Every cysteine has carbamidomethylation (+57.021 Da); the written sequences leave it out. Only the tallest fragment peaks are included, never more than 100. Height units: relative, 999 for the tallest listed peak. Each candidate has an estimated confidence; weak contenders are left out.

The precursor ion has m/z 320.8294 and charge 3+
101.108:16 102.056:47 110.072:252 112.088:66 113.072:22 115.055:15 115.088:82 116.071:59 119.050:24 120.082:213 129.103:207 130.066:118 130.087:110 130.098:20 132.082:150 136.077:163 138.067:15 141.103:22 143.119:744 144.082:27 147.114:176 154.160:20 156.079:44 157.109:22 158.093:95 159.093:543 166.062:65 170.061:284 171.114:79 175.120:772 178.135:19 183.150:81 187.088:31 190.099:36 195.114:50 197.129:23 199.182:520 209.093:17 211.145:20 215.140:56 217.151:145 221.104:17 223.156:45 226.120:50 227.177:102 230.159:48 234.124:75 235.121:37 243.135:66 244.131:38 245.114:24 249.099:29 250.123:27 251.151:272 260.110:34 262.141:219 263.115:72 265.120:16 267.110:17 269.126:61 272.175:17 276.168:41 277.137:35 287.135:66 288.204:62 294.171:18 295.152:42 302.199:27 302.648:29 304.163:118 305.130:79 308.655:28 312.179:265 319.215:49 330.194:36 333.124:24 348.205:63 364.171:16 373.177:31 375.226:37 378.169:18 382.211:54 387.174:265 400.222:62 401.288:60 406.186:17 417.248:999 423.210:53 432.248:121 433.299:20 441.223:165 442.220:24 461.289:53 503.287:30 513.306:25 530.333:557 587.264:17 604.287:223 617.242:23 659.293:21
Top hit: GLWYEHR (medium) or GIWYEHR (very low)
Mass alone cannot separate the I and L versions.
Precursor neutral mass: 959.466 Da
Peak assignments under the best match: y1 at 175.120, a2 at 143.119, W immonium at 159.093, y5-NH3 2+ at 387.174, y2 at 312.179, H immonium at 110.072, y4 at 604.287, y3 at 441.223, Y immonium at 136.077, y1-NH3 at 158.093, b2 at 171.114, R-NH3 immonium at 112.088, y3-H2O at 423.210, E immonium at 102.056, y2-NH3 at 295.152, y4 2+ at 302.648, y1-H2O at 157.109, y2-H2O at 294.171, y4-NH3 at 587.264

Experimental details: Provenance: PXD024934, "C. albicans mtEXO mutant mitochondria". The sample comes from Candida albicans. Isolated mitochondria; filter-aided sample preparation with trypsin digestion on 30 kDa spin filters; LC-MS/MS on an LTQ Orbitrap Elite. The sample: material: isolated mitochondria; extract: FASP trypsin digest. Proteins were subjected to digestion with trypsin. MS instrument: LTQ Orbitrap Elite | fragmentation: HCD.